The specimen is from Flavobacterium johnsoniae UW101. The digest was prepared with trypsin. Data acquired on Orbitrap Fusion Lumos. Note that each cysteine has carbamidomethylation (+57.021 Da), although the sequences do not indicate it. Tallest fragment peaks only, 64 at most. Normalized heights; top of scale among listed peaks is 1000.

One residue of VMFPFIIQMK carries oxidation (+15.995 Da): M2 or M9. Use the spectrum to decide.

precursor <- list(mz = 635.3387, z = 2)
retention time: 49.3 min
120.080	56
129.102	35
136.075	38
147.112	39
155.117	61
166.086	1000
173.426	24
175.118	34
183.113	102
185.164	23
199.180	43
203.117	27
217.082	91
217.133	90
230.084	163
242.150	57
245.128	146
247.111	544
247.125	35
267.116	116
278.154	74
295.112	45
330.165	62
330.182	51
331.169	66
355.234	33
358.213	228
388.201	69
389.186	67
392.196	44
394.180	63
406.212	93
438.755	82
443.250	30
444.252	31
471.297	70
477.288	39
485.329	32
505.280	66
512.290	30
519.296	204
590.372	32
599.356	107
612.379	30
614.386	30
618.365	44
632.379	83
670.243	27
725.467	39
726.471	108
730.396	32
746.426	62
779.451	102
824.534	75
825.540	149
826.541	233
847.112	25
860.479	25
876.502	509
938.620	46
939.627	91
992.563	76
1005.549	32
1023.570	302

A modification at M2 accounts for b2 at 247.111, y7 at 876.502 and y8 at 1023.570, whereas one at M9 does not. The location is M2: VM(ox)FPFIIQMK.

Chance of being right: 0.99
What each peak is: 147.112 (y1); 278.154 (y2); 406.212 (y3); 519.296 (y4); 632.379 (y5); 779.451 (y6); 876.502 (y7); 438.755 (y7²⁺); 1023.570 (y8); 512.290 (y8²⁺); 247.111 (b2); 394.180 (b3); 129.102 (y1-H2O); 388.201 (y3-H2O); 389.186 (y3-NH3); 183.113 (b2-CH4SO); 330.182 (b3-CH4SO); 355.234 (internal IIQ); 358.213 (internal PFI); 392.196 (internal FPF); 471.297 (internal PFII); 505.280 (internal FPFI); 599.356 (internal PFIIQ); 730.396 (internal PFIIQM); 120.080 (imm F)
Apparently also in the isolation window: TDLIVIQPLVR (2+), giving 175.118 (y1); 217.082 (b2); 330.165 (b3); 443.250 (b4); 612.379 (y5); 725.467 (y6); 824.534 (y7)